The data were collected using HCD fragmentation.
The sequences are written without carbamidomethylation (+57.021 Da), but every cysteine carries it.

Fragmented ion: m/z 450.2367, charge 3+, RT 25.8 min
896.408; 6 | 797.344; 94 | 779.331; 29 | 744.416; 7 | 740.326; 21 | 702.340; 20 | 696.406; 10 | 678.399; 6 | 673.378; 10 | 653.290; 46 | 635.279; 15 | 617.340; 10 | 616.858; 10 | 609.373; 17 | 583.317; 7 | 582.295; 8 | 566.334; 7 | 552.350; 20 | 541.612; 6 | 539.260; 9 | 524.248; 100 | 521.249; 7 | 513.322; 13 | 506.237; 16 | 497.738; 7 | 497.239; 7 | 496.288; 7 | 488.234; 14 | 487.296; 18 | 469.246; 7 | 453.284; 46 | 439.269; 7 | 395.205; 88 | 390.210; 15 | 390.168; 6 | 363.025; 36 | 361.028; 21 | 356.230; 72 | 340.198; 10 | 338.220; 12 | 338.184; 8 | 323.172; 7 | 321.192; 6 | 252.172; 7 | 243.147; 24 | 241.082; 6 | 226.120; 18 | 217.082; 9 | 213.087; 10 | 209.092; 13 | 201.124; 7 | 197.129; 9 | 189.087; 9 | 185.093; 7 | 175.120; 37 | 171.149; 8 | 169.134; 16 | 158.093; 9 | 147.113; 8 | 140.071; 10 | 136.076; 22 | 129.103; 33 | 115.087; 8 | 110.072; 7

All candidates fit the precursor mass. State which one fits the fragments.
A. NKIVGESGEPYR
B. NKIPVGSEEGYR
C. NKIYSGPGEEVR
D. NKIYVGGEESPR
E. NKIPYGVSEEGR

Answer: B (NKIPVGSEEGYR). b and y ions matched in the spectrum: 5 for A, 15 for B, 4 for C, 5 for D and 7 for E.

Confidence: 99%
Labelled peaks:
* 136.076 = immonium Y
* 158.093 = y1-NH3
* 169.134 = int PV-CO
* 175.120 = y1
* 189.087 = int SE-CO
* 197.129 = int PV
* 217.082 = int SE
* 226.120 = b2-NH3
* 243.147 = b2
* 338.184 = y2
* 338.220 = b3-H2O
* 356.230 = b3
* 390.168 = y7-H2O++
* 395.205 = y3
* 453.284 = b4
* 488.234 = y9-H2O++
* 497.239 = y9++
* 497.738 = y9++ iso1
* 506.237 = y4-H2O
* 524.248 = y4
* 552.350 = b5
* 609.373 = b6
* 635.279 = y5-H2O
* 653.290 = y5
* 678.399 = b7-H2O
* 696.406 = b7
* 740.326 = y6
* 779.331 = y7-H2O
* 797.344 = y7
* 896.408 = y8